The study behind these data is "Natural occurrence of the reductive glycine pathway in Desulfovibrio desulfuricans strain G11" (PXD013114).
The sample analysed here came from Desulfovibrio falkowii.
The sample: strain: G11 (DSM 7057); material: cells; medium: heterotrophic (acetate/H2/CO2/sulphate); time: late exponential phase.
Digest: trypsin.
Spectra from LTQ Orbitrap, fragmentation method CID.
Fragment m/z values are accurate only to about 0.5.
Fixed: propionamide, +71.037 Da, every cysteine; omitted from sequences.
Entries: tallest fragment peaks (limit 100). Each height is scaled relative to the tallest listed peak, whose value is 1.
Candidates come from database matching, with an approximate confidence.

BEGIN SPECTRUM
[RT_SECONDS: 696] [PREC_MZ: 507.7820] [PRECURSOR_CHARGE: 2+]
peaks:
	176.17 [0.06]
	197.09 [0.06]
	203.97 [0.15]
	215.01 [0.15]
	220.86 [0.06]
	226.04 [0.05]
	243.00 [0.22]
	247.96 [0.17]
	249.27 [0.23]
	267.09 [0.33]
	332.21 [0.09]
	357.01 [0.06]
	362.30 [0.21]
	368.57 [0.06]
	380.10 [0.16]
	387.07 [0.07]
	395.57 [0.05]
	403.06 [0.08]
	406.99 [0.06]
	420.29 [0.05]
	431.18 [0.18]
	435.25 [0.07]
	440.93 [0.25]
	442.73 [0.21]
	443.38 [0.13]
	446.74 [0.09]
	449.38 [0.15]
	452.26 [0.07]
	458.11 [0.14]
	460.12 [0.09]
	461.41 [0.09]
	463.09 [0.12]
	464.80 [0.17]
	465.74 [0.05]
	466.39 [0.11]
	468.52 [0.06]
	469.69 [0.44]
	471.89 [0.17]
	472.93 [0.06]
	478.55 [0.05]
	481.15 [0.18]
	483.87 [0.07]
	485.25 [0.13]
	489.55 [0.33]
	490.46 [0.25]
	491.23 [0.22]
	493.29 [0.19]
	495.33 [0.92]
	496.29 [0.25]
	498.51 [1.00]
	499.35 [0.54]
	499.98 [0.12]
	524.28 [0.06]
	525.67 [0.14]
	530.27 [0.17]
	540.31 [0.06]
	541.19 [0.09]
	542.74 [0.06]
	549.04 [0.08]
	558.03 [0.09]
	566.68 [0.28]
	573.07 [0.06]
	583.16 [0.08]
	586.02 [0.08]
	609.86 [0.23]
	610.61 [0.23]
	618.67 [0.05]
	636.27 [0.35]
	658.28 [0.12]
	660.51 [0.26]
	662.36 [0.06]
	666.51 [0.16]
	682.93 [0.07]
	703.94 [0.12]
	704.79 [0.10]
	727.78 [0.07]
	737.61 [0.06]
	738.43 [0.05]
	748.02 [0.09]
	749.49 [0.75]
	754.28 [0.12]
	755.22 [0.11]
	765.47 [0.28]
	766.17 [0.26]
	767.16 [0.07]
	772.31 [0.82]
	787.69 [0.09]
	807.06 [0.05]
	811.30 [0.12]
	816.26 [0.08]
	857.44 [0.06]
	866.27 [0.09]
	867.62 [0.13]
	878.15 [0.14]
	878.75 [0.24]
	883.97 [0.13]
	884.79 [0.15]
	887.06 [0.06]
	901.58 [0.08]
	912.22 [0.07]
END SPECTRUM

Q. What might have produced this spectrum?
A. {"LENGAVVQGK": 0.99}

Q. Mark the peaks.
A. 203.97 y2, 215.01 a2, 243.00 b2, 332.21 y3, 431.18 y4, 485.25 b5, 498.51 precursor-H2O++, 530.27 y5, 658.28 y7, 772.31 y8, 811.30 b8, 901.58 y9

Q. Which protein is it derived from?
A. 30S ribosomal protein S1 (Defa_11800, A0ABQ0E7P6), residues 288 to 297.

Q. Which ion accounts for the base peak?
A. Identity of m/z 498.51: precursor-H2O++ - the whole peptide after loss of water.